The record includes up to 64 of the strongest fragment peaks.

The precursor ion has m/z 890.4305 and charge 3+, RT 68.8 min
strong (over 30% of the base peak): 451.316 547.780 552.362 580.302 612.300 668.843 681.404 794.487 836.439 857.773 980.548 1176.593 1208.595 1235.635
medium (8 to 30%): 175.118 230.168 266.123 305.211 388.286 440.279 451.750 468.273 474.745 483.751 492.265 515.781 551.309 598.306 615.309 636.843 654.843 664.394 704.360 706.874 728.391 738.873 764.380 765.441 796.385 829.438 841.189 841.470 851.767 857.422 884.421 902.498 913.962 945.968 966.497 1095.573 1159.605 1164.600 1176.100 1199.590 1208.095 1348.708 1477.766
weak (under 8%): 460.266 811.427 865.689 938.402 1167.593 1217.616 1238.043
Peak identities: 451.316 y1 +K(tmtpro), 552.362 y2 +T, 681.404 y3 +E, 794.487 y4 +I, 980.548 y6 +GE, 1095.573 y7 +D, 468.273 b1 +(tmtpro)-Y, 615.309 b2 +M(ox), 728.391 b3 +L, 829.438 b4 +T, 966.497 b5 +H, 483.751 b5++, 547.780 b6++ +Q, 612.300 b7++ +E, 668.843 b8++ +L, 704.360 b9++ +A, 938.402 b13++, 1164.600 y8-H3PO4, 1235.635 y9-H3PO4, 1348.708 y10-H3PO4, 1477.766 y11-H3PO4, 551.309 b2-CH4SO, 664.394 b3-CH4SO, 765.441 b4-CH4SO, 811.427 b4-H2O, 902.498 b5-CH4SO, 474.745 b5-H2O++, 738.873 b10-H3PO4++, 796.385 b11-H3PO4++, 440.279 a1, 857.773 parent-H3PO4+++, 884.421 parent-H2O+++, 266.123 int(HQ), 305.211 whole tag
Hits:
1. (tmtpro)-YM(ox)LTHQELAS(ph)DGEIETK(tmtpro), 99%
Mods: a TMTpro tag on the N-terminus, oxidation on M2, phosphorylation on S10 and a TMTpro tag on K17
Precursor error: -9.6 ppm
Intensity explained: 63%
Bond coverage: 15 of 16
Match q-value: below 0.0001
Neutral mass: 2668.270 Da
Residues the ladder does not order: G12-E13

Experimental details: Species in the dataset: Homo sapiens and Bos taurus. Experimental condition: strain: Expi293; material: cell line tryptic peptides; treatment: pooled quench conditions; extract: phosphopeptide enriched (Zr IMAC); pooled channels: Tris, hydroxylamine, methylamine quench. The protease used was trypsin. Peptides were fragmented with HCD and the spectra were recorded on Orbitrap Ascend.